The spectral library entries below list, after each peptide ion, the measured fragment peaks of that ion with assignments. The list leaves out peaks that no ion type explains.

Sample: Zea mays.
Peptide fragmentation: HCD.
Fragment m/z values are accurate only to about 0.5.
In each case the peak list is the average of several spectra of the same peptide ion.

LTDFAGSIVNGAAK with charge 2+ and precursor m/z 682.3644
147.15 | 67 (y1)
187.18 | 264 (a2)
197.18 | 148 (b2-H2O)
215.17 | 187 (b2)
218.21 | 94 (y2)
302.22 | 114 (a3)
312.17 | 297 (b3-H2O)
330.24 | 275 (b3)
346.28 | 184 (y4)
443.29 | 61 (y5-NH3)
449.34 | 118 (a4)
460.36 | 305 (y5)
559.45 | 316 (y6)
560.36 | 59 (y6 iso1)
577.47 | 99 (a6)
672.53 | 170 (y7)
759.54 | 212 (y8)
798.50 | 62 (y9-H2O)
816.57 | 1000 (y9)
817.51 | 265 (y9 iso1)
887.60 | 630 (y10)
888.60 | 195 (y10 iso1)
1034.61 | 209 (y11)
1035.64 | 82 (y11 iso1)
1149.63 | 288 (y12)
1150.64 | 126 (y12 iso1)
1250.72 | 61 (y13)
Conf.: near certain, 99%

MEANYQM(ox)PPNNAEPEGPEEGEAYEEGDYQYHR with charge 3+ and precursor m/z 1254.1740
136.07 | 88 (immonium Y)
175.17 | 149 (y1)
261.13 | 142 (b2)
312.29 | 101 (y2)
332.20 | 100 (b3)
475.35 | 136 (y3)
592.26 | 67 (b5-NH3)
609.34 | 139 (b5)
766.40 | 324 (y5)
767.49 | 125 (y5 iso1)
881.38 | 75 (y6)
884.36 | 136 (b7)
921.47 | 85 (y7-NH3)
938.59 | 213 (y7)
939.64 | 105 (y7 iso1)
1015.23 | 287 (y17++)
1067.55 | 141 (y8)
1070.60 | 76 (y18-H2O++)
1128.24 | 1000 (y19++)
1183.75 | 78 (y20-H2O++)
1196.68 | 163 (y9)
1197.54 | 137 (y9 iso1)
1359.62 | 218 (y10)
1360.54 | 108 (y10 iso1)
1390.86 | 81 (y24++)
1430.83 | 375 (y11)
1431.71 | 134 (y11 iso1)
1439.44 | 940 (y25++)
1616.82 | 172 (y13)
1617.85 | 84 (y13 iso1)
Conf.: near certain, 99%

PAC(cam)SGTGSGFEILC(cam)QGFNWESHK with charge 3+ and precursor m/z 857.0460
141.20 | 389 (a2)
147.19 | 304 (y1)
159.09 | 442 (immonium W)
169.15 | 349 (b2)
284.25 | 360 (y2)
371.28 | 435 (y3)
500.30 | 343 (y4)
686.46 | 382 (y5)
703.49 | 454 (y11++)
719.50 | 347 (b14++)
757.39 | 257 (b9-H2O)
775.44 | 472 (b9)
800.53 | 355 (y6)
876.60 | 275 (b17-H2O++)
933.58 | 647 (b18-H2O++)
947.55 | 278 (y7)
1004.53 | 716 (y8)
1033.54 | 263 (b11-H2O)
1051.48 | 1000 (b11)
1052.48 | 729 (b11 iso1)
1115.58 | 347 (y9-NH3)
1132.64 | 252 (y9)
1164.66 | 391 (b12)
1275.59 | 245 (y10-NH3)
1292.54 | 656 (y10)
1405.81 | 307 (y11)
Conf.: near certain, 99%